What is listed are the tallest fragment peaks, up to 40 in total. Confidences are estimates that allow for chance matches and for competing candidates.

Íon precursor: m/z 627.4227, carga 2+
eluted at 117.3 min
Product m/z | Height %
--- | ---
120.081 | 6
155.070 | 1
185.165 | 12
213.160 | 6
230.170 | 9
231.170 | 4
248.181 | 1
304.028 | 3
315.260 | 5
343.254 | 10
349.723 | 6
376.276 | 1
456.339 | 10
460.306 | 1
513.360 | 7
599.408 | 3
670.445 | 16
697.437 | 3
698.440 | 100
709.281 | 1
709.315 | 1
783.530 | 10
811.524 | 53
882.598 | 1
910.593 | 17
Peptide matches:
1) [TMT6plex]-LLGNAIVIVL (high, 99%)
Molecular formula: C57[13C]4H109N12[15N]O14
Error: -1.0 ppm
Share of listed intensity explained: 86%
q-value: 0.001
Ion assignments:
m/z 231.170: y2
m/z 343.254: b1
m/z 456.339: b2
m/z 513.360: b3
m/z 698.440: b5
m/z 811.524: b6
m/z 910.593: b7
m/z 213.160: y2-18
m/z 315.260: a1
m/z 670.445: a5
m/z 783.530: a6
m/z 882.598: a7
m/z 230.170: whole tag

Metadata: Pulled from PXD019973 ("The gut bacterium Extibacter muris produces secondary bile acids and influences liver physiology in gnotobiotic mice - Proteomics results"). Sampled organism(s): Mus musculus. Sample conditions: material: liver. Proteolytic enzyme: trypsin. Data were collected on Q Exactive HF.